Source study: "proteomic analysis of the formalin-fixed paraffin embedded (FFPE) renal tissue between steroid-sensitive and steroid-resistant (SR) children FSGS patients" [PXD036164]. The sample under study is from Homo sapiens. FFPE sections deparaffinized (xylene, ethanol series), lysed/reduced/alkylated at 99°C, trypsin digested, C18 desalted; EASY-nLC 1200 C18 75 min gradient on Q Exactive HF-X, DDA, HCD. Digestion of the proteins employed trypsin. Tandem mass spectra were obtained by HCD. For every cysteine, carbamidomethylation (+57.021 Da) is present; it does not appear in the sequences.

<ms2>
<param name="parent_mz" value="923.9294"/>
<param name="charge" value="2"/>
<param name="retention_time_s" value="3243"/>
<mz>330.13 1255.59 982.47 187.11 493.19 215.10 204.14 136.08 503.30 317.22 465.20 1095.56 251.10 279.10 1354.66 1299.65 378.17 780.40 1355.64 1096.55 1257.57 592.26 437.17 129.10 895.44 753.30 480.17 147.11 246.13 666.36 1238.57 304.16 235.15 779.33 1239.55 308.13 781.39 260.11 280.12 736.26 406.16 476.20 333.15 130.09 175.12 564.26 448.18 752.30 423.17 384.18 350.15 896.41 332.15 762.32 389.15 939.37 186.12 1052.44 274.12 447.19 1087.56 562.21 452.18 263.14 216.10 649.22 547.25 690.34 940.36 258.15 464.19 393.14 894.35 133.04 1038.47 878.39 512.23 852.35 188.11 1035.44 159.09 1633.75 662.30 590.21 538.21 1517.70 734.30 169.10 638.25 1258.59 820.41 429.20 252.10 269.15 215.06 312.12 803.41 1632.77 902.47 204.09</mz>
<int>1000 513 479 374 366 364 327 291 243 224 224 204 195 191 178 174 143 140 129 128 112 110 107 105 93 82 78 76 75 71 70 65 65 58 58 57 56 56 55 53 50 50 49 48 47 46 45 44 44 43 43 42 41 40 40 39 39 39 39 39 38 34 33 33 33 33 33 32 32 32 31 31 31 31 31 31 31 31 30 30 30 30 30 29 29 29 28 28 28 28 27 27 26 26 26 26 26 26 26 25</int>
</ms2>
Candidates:
1. DVDYVCISDNYWLGK, probability 0.99
Modified residues: only the fixed ones
Formula: C83H119N19O27S
Intensity explained: 70%
Organism: Homo sapiens
Neutral mass: 1845.844 Da
Residues the ladder does not order: D1-V2
Identified fragments: 129.10: y1-H2O+ | 130.09: y1-NH3+ | 133.04: imm C(cam) | 136.08: imm Y | 147.11: y1+ | 159.09: imm W | 186.12: y2-H2O+ | 187.11: a2+ | 204.14: y2+ | 215.10: b2+ | 246.13: int CI-CO | 251.10: int DY-CO | 260.11: int VC | 274.12: int CI | 279.10: int DY | 312.12: b3-H2O+ | 317.22: y3+ | 330.13: b3+ | 350.15: int YW | 378.17: int VDY | 393.14: int DNY | 423.17: int YVC | 464.19: int NYW | 465.20: a4+ | 493.19: b4+ | 503.30: y4+ | 592.26: b5+ | 666.36: y5+ | 752.30: b6+ | 780.40: y6+ | 895.44: y7+ | 982.47: y8+ | 1095.56: y9+ | 1238.57: y10-NH3+ | 1255.59: y10+ | 1354.66: y11+ | 1517.70: y12+ | 1632.77: y13+